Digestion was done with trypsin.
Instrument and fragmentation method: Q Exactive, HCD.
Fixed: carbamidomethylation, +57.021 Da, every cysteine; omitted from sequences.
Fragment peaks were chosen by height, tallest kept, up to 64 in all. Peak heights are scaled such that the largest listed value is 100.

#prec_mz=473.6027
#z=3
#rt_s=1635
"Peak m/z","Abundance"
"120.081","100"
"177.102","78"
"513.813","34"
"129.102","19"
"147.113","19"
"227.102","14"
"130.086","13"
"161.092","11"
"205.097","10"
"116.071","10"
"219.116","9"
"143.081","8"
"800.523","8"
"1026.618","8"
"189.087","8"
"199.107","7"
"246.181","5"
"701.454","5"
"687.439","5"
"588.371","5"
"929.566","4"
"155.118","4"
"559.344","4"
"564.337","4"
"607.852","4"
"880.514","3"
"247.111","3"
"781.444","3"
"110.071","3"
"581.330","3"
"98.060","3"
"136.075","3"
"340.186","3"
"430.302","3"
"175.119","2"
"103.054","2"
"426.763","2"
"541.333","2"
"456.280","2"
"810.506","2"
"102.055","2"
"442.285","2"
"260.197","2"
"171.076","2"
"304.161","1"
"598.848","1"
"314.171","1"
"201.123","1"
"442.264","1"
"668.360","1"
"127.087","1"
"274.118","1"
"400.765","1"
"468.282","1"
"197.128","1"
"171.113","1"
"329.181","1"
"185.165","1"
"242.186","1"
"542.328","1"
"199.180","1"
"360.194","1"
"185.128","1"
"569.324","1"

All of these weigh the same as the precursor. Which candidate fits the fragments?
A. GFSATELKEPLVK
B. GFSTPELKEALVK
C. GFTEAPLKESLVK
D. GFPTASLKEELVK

B - GFSTPELKEALVK. Counting the matched b and y ions gives 5 for A, 13 for B, 4 for C and 4 for D.

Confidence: confident
Labelled peaks: 102.055 imm E, 120.081 imm F, 129.102 y1-H2O, 130.086 y1-NH3, 147.113 y1, 161.092 internal-ST-CO, 171.076 internal-ST-H2O, 171.113 internal-TP-CO, 177.102 a2, 185.128 internal-AL, 189.087 internal-ST, 199.107 internal-TP, 205.097 b2, 227.102 internal-PE, 242.186 internal-LK, 246.181 y2, 274.118 b3-H2O, 314.171 internal-EAL, 329.181 internal-KEA, 340.186 internal-PEL, 400.765 y7^2+, 430.302 y4, 442.264 internal-LKEA, 456.280 y8-H2O^2+, 468.282 internal-PELK, 513.813 y9^2+, 541.333 y5-H2O, 559.344 y5, 564.337 y10^2+, 598.848 y11-H2O^2+, 607.852 y11^2+, 668.360 internal-PELKEA, 687.439 y6, 800.523 y7, 929.566 y8, 1026.618 y9